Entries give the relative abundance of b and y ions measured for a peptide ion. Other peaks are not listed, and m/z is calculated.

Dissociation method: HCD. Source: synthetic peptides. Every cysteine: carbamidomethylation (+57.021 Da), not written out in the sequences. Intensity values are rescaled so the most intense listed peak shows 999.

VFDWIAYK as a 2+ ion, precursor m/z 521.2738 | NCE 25
147.1128 (33) [y1]
247.1441 (268) [b2]
310.1761 (75) [y2]
340.6920 (2) [y5^2]
362.1711 (76) [b3]
381.2133 (102) [y3]
398.2054 (2) [y6^2]
471.7396 (57) [y7^2]
494.2973 (72) [y4]
548.2504 (13) [b4]
661.3344 (8) [b5]
680.3766 (161) [y5]
732.3715 (11) [b6]
795.4036 (999) [y6]
895.4349 (4) [b7]
942.4720 (406) [y7]

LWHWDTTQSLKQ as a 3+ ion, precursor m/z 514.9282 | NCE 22
147.0764 (254) [y1]
238.1474 (49) [y4^2]
275.1714 (165) [y2]
300.1707 (48) [b2]
302.1767 (228) [y5^2]
312.1581 (16) [b4^2]
352.7005 (135) [y6^2]
369.6715 (95) [b5^2]
388.2554 (175) [y3]
403.2243 (24) [y7^2]
420.1954 (97) [b6^2]
437.2296 (82) [b3]
470.7192 (270) [b7^2]
475.2875 (999) [y4]
534.7485 (266) [b8^2]
553.7775 (27) [y9^2]
578.2645 (110) [b9^2]
603.3461 (827) [y5]
622.3069 (75) [y10^2]
623.3089 (41) [b4]
698.8541 (66) [b11^2]
704.3937 (108) [y6]
715.3466 (126) [y11^2]
738.3358 (140) [b5]
805.4414 (30) [y7]
839.3835 (299) [b6]
940.4312 (158) [b7]
1068.4897 (33) [b8]
1155.5217 (25) [b9]
1268.6058 (62) [b10]

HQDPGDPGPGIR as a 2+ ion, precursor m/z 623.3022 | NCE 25
175.1190 (15) [y1]
266.1248 (245) [b2]
298.6794 (3) [y6^2]
381.1517 (279) [b3]
433.2299 (27) [y9^2]
442.2773 (5) [y4]
490.7434 (3) [y10^2]
499.2987 (4) [y5]
535.2260 (5) [b5]
554.7727 (62) [y11^2]
596.3515 (999) [y6]
650.2529 (711) [b6]
711.3784 (5) [y7]
768.3999 (6) [y8]
804.3271 (3) [b8]
865.4526 (297) [y9]
980.4796 (180) [y10]
1071.4854 (8) [b11]
1108.5382 (51) [y11]

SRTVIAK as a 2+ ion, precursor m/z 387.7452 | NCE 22
147.1128 (468) [y1]
218.1499 (323) [y2]
222.6319 (6) [b4^2]
244.1404 (22) [b2]
279.1739 (8) [b5^2]
314.6925 (10) [b6^2]
331.2340 (31) [y3]
345.1881 (6) [b3]
444.2565 (201) [b4]
531.3501 (52) [y5]
557.3406 (659) [b5]
628.3777 (999) [b6]

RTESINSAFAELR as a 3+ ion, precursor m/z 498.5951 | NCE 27
175.1190 (42) [y1]
237.6190 (6) [b4^2]
244.6450 (11) [y4^2]
258.1561 (6) [b2]
288.2030 (145) [y2]
294.1610 (25) [b5^2]
318.1792 (130) [y5^2]
351.1825 (49) [b6^2]
353.6978 (12) [y6^2]
387.1987 (34) [b3]
394.6985 (160) [b7^2]
417.2456 (160) [y3]
430.2170 (14) [b8^2]
474.2307 (235) [b4]
488.2827 (534) [y4]
503.7513 (11) [b9^2]
587.3148 (349) [b5]
635.3511 (999) [y5]
701.3577 (218) [b6]
706.3882 (174) [y6]
788.3897 (165) [b7]
793.4203 (157) [y7]
859.4268 (212) [b8]
907.4632 (64) [y8]
1006.4952 (10) [b9]

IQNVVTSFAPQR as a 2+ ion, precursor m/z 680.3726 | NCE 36
175.1190 (189) [y1]
242.1499 (636) [b2]
356.1928 (450) [b3]
400.2303 (270) [y3]
455.2613 (101) [b4]
471.2674 (171) [y4]
618.3358 (161) [y5]
705.3679 (303) [y6]
806.4155 (892) [y7]
905.4839 (999) [y8]
1004.5524 (257) [y9]
1118.5953 (783) [y10]
1246.6538 (29) [y11]

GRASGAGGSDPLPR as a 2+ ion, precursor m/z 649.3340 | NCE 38
175.1190 (56) [y1]
214.1299 (34) [b2]
272.1717 (92) [y2]
285.1670 (5) [b3]
372.1990 (5) [b4]
385.2558 (10) [y3]
408.6834 (9) [b10^2]
457.2097 (5) [b11^2]
482.3085 (999) [y4]
500.2576 (10) [b6]
557.2791 (5) [b7]
614.3005 (6) [b8]
701.3325 (14) [b9]
741.3890 (9) [y7]
816.3595 (674) [b10]
869.4476 (14) [y9]
913.4122 (6) [b11]
926.4690 (18) [y10]
1013.5010 (17) [y11]
1026.4963 (33) [b12]
1084.5382 (18) [y12]

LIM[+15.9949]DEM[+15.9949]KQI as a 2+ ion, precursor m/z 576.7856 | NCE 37
132.1019 (249) [y1]
227.1754 (999) [b2]
260.1605 (241) [y2]
374.2108 (255) [b3]
388.2554 (549) [y3]
489.2378 (89) [b4]
535.2908 (224) [y4]
618.2803 (126) [b5]
664.3334 (150) [y5]
779.3604 (265) [y6]
893.4107 (48) [b7]
926.3958 (460) [y7]
1039.4799 (86) [y8]

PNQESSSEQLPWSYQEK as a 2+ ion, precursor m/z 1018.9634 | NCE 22
147.1128 (28) [y1]
212.1030 (24) [b2]
276.1554 (34) [y2]
340.1616 (50) [b3]
404.2140 (65) [y3]
469.2041 (119) [b4]
556.2361 (59) [b5]
567.2773 (66) [y4]
643.2682 (34) [b6]
654.3093 (132) [y5]
654.3170 (132) [y10^2]
730.3002 (22) [b7]
840.3887 (31) [y6]
859.3428 (63) [b8]
913.4156 (78) [y15^2]
937.4414 (999) [y7]
970.4371 (35) [y16^2]
987.4014 (136) [b9]
1050.5255 (168) [y8]
1100.4855 (542) [b10]
1178.5841 (90) [y9]
1197.5382 (19) [b11]
1307.6266 (40) [y10]
1383.6176 (45) [b12]
1394.6587 (35) [y11]
1470.6495 (20) [b13]
1481.6907 (33) [y12]
1568.7228 (47) [y13]
1697.7654 (9) [y14]

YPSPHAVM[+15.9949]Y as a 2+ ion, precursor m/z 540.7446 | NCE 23
182.0812 (183) [y1]
261.1234 (176) [b2]
327.1557 (11) [b6^2]
329.1166 (340) [y2]
348.1554 (63) [b3]
376.6899 (62) [b7^2]
410.6866 (49) [y7^2]
428.1850 (71) [y3]
450.2076 (979) [b8^2]
459.2129 (999) [y8^2]
499.2221 (46) [y4]
582.2671 (83) [b5]
636.2810 (68) [y5]
653.3042 (87) [b6]
733.3338 (130) [y6]
752.3726 (335) [b7]
820.3658 (328) [y7]
899.4080 (209) [b8]
917.4186 (240) [y8]

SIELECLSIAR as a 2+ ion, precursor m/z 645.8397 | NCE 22
201.1234 (698) [b2]
246.1561 (295) [y2]
330.1660 (812) [b3]
443.2500 (377) [b4]
446.2722 (501) [y4]
545.7817 (533) [y9^2]
572.2926 (237) [b5]
719.3868 (757) [y6]
732.3232 (180) [b6]
845.4073 (798) [b7]
848.4294 (802) [y7]
961.5135 (636) [y8]
1090.5562 (999) [y9]

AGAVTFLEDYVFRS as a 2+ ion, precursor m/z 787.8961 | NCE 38
129.0659 (279) [b2]
200.1030 (999) [b3]
262.1510 (149) [y2]
299.1714 (101) [b4]
400.2191 (83) [b5]
409.2194 (176) [y3]
508.2878 (126) [y4]
547.2875 (21) [b6]
660.3715 (7) [b7]
671.3511 (730) [y5]
786.3781 (297) [y6]
915.4207 (443) [y7]
1028.5048 (468) [y8]
1175.5731 (406) [y9]
1276.6208 (551) [y10]
1375.6892 (36) [y11]

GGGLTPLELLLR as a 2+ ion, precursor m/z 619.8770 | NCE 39
172.0717 (76) [b3]
175.1190 (253) [y1]
285.1557 (62) [b4]
288.2030 (70) [y2]
386.2034 (97) [b5]
401.2871 (59) [y3]
427.2789 (121) [y7^2]
514.3712 (159) [y4]
643.4138 (167) [y5]
756.4978 (114) [y6]
853.5505 (999) [y7]
954.5983 (236) [y8]